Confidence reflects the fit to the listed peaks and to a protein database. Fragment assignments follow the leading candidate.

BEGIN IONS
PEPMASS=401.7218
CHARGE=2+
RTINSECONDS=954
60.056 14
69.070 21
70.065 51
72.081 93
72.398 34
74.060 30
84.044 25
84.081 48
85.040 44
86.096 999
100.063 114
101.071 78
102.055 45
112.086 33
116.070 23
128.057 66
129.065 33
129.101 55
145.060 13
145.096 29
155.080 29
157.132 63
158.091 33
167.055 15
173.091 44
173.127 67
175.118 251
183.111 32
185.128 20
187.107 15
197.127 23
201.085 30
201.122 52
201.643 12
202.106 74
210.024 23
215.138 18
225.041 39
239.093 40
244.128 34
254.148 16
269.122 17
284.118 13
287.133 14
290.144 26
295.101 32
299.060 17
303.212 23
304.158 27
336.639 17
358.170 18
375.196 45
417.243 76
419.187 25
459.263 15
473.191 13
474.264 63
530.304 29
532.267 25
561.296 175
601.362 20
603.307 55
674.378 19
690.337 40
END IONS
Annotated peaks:
- 86.096: L/I immonium
- 175.118: y1
- 561.296: y5
- 72.081: V immonium
- 101.071: a2
- 157.132: int. AI-CO
- 474.264: y4
- 375.196: y3
- 102.055: E immonium
- 173.091: int. AE-CO
- 158.091: y1-NH3
- 112.086: R-NH3 immonium
- 129.065: b2
- 201.085: int. AE
- 304.158: y2
- 84.044: E-H2O immonium
- 185.128: int. AI
- 674.378: y6
- 358.170: y3-NH3
- 187.107: int. SV
- 287.133: y2-NH3
Sequence: GAISVAER, very strong, 99%
Modified residues: none
Formula: C33H59N11O12
Calculated mass: 801.4345 Da
Bond coverage: 6 of 7
Source protein: Glycine--tRNA ligase alpha subunit (glyQ, A0A0K2GF60)
Residues: 253-260
Observed mass: 801.429 Da
Looks chimeric with: LSAIEDR/2 at m/z 402.21, with b2 201.122, y2 290.144, y3 419.187, y4 532.267, y5 603.307, y6 690.337

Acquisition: The biological material was derived from Nitrospira moscoviensis. Sample conditions: run type: fraction series; strain: M-1; genome: NZ_CP011801.1; material: cells; medium: NOB mineral salts medium with nitrite; setting: membrane bioreactor, steady state; extract: soluble protein fraction, high pH reversed-phase fractionated; fraction: high pH fraction 1. Protease for the digest: trypsin. The mass spectrometer was Q Exactive.